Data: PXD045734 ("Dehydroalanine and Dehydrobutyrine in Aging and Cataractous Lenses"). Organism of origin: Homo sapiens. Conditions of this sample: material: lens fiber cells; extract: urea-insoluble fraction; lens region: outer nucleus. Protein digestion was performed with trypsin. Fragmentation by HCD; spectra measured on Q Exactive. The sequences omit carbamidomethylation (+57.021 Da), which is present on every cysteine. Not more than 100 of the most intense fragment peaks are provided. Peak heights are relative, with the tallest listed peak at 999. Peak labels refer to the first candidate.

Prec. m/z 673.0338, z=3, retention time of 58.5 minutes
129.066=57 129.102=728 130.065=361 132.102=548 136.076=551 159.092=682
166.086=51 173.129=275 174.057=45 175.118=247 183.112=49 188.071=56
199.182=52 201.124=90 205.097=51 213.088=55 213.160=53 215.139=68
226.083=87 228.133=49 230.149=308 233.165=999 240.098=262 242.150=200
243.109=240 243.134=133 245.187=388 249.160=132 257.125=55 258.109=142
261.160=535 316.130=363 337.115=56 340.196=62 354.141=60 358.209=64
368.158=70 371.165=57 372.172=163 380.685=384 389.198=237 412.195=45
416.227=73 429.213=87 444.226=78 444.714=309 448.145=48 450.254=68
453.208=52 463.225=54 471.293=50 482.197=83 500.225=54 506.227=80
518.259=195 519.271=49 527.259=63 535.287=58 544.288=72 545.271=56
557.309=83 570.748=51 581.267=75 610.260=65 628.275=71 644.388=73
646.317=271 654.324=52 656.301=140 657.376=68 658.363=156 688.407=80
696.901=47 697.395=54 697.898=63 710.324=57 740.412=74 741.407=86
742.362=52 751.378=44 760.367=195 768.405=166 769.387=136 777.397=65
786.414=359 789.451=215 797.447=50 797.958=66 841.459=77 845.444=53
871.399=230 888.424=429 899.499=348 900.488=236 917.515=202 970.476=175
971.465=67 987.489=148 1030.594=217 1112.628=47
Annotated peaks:
m/z 132.102: y1 +L
m/z 245.187: y2 +L
m/z 688.407: y5 +KWE
m/z 789.451: y6 +T
m/z 917.515: y7 +Q
m/z 1030.594: y8 +L
m/z 261.160: b2 +FL
m/z 518.259: b4 +EQ
m/z 646.317: b5 +Q
m/z 760.367: b6 +N
m/z 888.424: b7 +Q
m/z 987.489: b8 +V
m/z 899.499: y7-18
m/z 900.488: y7-17
m/z 450.254: y7-18^2+
m/z 1112.628: y9-17
m/z 741.407: y12-18^2+
m/z 742.362: b6-18
m/z 871.399: b7-17
m/z 970.476: b8-17
m/z 233.165: a2
m/z 213.160: int VL
m/z 215.139: int LE-28
m/z 228.133: int QV
m/z 230.149: int TK
m/z 240.098: int EQ-18
m/z 242.150: int LQ
m/z 243.109: int QN
m/z 243.134: int LE
m/z 257.125: int QQ
m/z 258.109: int EQ
m/z 316.130: int WE
m/z 340.196: int QTK-18
m/z 358.209: int QTK
m/z 371.165: int QQN
m/z 416.227: int TKW
m/z 429.213: int WEL
m/z 444.226: int KWE
m/z 471.293: int LQTK
m/z 544.288: int QTKW
m/z 545.271: int TKWE
m/z 557.309: int KWEL
m/z 159.092: imm(W)
Candidate sequences:
1) FLEQQNQVLQTKWELL 0.99
Modifications: none
Molecular formula: C93H145N23O27
Monoisotopic mass: 2016.0680 Da
Precursor error: +5.7 ppm
Backbone bonds with an ion: 11 of 15
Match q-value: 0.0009
Measured neutral mass: 2016.080 Da
Peptide ends: one end was not made by the enzyme